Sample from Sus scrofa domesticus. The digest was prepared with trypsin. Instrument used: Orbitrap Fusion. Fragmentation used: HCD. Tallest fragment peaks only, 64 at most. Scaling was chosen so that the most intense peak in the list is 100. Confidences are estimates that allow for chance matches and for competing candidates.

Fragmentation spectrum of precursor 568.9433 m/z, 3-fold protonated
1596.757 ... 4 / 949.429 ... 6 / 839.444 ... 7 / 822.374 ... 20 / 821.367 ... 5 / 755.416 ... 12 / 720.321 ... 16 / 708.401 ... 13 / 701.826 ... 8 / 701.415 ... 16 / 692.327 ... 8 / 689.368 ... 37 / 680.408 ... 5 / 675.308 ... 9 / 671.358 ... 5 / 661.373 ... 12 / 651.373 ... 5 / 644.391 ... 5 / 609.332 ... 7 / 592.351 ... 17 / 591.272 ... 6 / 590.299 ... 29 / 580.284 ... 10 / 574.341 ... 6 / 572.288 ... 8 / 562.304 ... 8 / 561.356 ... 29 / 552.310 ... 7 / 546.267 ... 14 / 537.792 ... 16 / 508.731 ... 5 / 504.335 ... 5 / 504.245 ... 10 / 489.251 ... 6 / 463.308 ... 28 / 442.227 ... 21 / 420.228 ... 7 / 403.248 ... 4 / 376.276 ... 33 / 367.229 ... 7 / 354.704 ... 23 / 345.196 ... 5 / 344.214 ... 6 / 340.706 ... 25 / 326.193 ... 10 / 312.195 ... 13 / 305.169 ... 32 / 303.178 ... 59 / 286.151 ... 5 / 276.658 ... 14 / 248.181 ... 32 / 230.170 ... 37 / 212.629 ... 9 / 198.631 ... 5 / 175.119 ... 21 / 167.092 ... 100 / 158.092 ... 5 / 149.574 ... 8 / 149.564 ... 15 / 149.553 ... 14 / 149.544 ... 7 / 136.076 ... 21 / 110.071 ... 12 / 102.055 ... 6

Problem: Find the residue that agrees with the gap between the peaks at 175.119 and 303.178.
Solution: Spacing 128.059 -> glutamine (Q), residue mass 128.059.

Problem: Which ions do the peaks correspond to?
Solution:
175.119,y1 +R
303.178,y2 +Q
546.267,y5 +AGD
675.308,y6 +E
822.374,y7 +F
508.731,y8 2+ +H[Carbamidomethyl]
345.196,b1 +[TMT6plex]-D
489.251,b3 +SG
590.299,b4 +T
689.368,b5 +V
442.227,b6 2+ +H[Carbamidomethyl]
580.284,b8 2+ +FE
701.826,b11 2+ +AGD
158.092,y1-NH3
286.151,y2-NH3
572.288,b4-H2O
671.358,b5-H2O
562.304,a4
661.373,a5
102.055,imm E
110.071,imm H
230.170,tag ion

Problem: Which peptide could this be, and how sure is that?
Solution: [TMT6plex]-DSGTVH[Carbamidomethyl]FEAGDQR (90%)

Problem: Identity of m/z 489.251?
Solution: The ion b3 gives the peak at m/z 489.251; it corresponds to the first 3 residues (DSG), charge 1+.

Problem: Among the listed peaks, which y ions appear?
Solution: y1, y2, y5, y6, y7 and y8.

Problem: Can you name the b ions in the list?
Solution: b1, b3, b4, b5, b6, b8 and b11.